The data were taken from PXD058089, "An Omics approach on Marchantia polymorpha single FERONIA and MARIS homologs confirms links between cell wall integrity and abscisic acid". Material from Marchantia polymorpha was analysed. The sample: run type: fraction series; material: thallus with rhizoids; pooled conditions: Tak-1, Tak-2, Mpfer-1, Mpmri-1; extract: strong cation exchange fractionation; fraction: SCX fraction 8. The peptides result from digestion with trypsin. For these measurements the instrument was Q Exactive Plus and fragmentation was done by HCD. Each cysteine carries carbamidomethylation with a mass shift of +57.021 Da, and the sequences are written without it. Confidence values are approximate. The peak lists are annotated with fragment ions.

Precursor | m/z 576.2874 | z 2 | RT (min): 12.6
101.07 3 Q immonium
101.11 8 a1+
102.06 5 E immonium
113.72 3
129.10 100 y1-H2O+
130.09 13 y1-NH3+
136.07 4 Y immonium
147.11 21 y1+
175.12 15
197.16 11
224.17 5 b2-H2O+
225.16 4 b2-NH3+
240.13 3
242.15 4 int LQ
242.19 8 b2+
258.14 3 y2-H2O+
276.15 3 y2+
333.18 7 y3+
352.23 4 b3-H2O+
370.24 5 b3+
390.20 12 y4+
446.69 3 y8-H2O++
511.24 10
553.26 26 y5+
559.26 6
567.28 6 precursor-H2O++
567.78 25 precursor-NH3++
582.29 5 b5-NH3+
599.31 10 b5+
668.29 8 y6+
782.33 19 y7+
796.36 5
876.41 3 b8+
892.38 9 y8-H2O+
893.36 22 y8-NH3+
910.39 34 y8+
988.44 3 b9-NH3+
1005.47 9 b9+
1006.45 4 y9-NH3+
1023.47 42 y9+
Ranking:
  KLQNDYGGEK - confident, 99%
Mods: none; Calculated monoisotopic mass: 1150.5619 Da; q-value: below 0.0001; Organism: Marchantia polymorpha; Precursor neutral mass: 1150.560 Da; Order taken from the database: none